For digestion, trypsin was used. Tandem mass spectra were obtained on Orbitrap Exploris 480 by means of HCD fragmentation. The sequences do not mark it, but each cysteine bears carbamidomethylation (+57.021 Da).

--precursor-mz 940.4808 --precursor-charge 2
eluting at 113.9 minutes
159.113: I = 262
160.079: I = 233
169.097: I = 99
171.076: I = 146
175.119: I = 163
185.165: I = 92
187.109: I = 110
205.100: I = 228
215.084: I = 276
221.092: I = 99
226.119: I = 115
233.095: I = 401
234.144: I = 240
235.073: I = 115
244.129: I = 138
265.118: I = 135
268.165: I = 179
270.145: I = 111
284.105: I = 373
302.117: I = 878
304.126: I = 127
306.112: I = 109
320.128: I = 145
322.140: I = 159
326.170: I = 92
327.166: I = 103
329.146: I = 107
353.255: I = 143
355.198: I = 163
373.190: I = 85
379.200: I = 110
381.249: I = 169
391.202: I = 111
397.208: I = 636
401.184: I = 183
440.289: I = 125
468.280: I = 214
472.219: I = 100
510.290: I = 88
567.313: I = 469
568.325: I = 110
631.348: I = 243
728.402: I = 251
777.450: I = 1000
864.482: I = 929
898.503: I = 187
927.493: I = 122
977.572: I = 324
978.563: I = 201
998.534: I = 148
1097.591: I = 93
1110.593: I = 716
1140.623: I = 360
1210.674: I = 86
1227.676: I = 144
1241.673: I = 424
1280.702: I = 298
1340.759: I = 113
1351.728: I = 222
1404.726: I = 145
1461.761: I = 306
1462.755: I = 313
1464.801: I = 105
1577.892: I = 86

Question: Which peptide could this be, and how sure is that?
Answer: MTSVGYTYISPLGIYSK (99%)

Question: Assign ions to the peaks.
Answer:
159.11	internal-SV-CO
169.10	internal-SV-H2O
187.11	internal-SV
205.10	a2
215.08	b2-H2O
221.09	internal-GY
226.12	internal-SVG-H2O
233.10	b2
234.14	y2
244.13	internal-SVG
265.12	internal-YT
268.17	internal-PLG
302.12	b3-H2O
304.13	internal-GYT-H2O
320.13	b3
322.14	internal-GYT
355.20	internal-SPLG
379.20	y3-H2O
381.25	internal-PLGI
397.21	y3
401.18	b4-H2O
510.29	y4
567.31	y5
631.35	internal-PLGIYS
777.45	y7
864.48	y8
977.57	y9
1140.62	y10
1241.67	y11
1461.76	y13
1462.76	y13 M+1